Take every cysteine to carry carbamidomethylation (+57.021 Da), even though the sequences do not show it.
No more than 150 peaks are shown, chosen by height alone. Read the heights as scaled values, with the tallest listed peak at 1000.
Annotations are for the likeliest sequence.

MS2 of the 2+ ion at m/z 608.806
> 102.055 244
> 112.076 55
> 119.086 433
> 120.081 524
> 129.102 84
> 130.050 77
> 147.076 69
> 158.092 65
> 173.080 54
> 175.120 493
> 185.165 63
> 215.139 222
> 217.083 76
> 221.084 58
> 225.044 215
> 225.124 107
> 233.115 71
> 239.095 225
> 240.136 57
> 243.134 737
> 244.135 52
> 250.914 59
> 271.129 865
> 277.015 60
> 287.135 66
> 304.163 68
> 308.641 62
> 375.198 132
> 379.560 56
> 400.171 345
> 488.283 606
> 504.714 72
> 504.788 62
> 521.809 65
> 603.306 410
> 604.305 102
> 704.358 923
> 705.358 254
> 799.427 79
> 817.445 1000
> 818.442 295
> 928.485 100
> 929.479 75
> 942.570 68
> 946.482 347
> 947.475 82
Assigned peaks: [(175.120, "y1 +R"), (304.163, "y2 +E"), (375.198, "y3 +A"), (488.283, "y4 +L"), (603.306, "y5 +D"), (704.358, "y6 +T"), (817.445, "y7 +L"), (946.482, "y8 +E"), (271.129, "b2 +[Acetyl]-DL"), (400.171, "b3 +E"), (158.092, "y1-17"), (287.135, "y2-17"), (799.427, "y7-18"), (928.485, "y8-18"), (130.050, "a1"), (243.134, "a2"), (215.139, "internal LT"), (217.083, "internal TD"), (102.055, "E immonium"), (244.135, "a2 isotope"), (604.305, "y5 isotope"), (705.358, "y6 isotope"), (818.442, "y7 isotope")]
Peptide call: [Acetyl]-DLELTDLAER (99%)
Modified residues: acetylation on the N-terminus
Theoretical neutral mass: 1215.5983 Da
Backbone bonds with an ion: 8 of 9
From protein: Neurofascin (NFASC, O94856)
Location: 633-642
Protein's organism: Homo sapiens
Neutral mass: 1215.597 Da
Order taken from the database: D1-L2

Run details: The sample was prepared from Homo sapiens. Recorded for this sample: run type: fraction series; material: post-mortem brain tissue; clinical group: dementia; fraction: ERLIC fraction 16. The peptides come from proteins digested with trypsin. Ions fragmented via HCD.